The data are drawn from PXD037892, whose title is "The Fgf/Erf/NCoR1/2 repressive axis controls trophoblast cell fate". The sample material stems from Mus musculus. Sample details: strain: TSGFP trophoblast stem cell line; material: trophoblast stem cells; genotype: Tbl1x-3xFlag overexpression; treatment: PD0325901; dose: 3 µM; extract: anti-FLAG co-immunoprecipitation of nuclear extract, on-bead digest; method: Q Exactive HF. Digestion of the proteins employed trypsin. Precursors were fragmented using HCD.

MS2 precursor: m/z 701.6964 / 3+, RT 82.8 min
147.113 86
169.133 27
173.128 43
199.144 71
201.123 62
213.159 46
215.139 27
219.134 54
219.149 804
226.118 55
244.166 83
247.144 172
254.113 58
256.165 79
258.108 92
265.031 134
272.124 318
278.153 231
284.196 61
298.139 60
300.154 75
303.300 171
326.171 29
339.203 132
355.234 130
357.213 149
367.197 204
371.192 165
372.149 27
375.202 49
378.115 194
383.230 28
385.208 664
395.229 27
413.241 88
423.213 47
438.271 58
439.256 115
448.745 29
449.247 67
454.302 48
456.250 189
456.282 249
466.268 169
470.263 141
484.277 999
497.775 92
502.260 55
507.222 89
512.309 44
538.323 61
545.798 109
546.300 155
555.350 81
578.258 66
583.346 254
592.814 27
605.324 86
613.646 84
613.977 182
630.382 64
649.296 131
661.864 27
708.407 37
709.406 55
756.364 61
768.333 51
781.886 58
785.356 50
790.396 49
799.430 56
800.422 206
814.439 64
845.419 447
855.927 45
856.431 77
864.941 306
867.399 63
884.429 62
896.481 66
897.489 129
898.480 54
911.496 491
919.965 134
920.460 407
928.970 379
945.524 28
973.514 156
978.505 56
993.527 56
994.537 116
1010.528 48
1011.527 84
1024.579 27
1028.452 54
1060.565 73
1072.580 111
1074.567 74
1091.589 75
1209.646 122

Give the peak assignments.
a2 219.149
y9 845.419
y17-NH3++ 920.460
y17++ 928.970
y16++ 864.941
y2 278.153
y15++ 800.422
b2 247.144
y10 973.514
y17-H2O++ 919.965
PVAA internal 339.203
y7 649.296
y12 1209.646
y11 1072.580
y5 507.222
y12++ 605.324
y1 147.113
y16-NH3++ 856.431
y6 578.258
y5++ 254.113
y18++ 978.505
b3 375.202
y9++ 423.213
y16-H2O++ 855.927
y13++ 661.864
QEN internal 372.149

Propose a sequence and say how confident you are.
FVQENYLHVKPVAAGGDMK
Certainty: 99%

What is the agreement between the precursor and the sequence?
A theoretical m/z of 701.6946 puts the error at +2.6 ppm.